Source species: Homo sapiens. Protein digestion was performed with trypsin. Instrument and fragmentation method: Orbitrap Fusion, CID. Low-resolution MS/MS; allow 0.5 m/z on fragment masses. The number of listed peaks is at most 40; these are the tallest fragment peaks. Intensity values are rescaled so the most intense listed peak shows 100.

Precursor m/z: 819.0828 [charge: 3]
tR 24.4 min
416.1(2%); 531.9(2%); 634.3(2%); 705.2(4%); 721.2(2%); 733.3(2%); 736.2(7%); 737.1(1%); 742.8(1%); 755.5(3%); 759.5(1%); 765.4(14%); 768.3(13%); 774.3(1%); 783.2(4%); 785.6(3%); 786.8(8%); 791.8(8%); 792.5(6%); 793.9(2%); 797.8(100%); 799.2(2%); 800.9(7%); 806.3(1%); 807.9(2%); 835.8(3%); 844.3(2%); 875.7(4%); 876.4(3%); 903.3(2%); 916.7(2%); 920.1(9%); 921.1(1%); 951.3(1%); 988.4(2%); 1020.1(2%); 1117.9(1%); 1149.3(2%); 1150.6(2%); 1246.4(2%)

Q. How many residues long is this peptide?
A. 18 residues in total.

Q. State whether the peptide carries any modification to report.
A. Yes. Modification entry: a TMT 6/10/11-plex tag on the N-terminus, a TMT 6/10/11-plex tag on K6, oxidation on M7 and a TMT 6/10/11-plex tag on K18.

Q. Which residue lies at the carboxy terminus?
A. Lysine, written K.

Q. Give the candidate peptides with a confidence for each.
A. [+229.1629]-ADSSDK[+229.1629]M[+15.9949]PNDQASGSGGK[+229.1629]
Conf.: high

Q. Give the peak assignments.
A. 531.9 [b6++]; 705.2 [b5+]; 721.2 [y6+]; 768.3 [b10++]; 792.5 [y7+]; 903.3 [y8-NH3+]; 920.1 [y8+]; 921.1 [y8+ iso1]; 1246.4 [y11+]

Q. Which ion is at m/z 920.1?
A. The annotation at m/z 920.1 is y8+, which stands for the last 8 residues (QASGSGGK), charge 1+.

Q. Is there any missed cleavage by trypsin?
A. Missed after K6; count 1.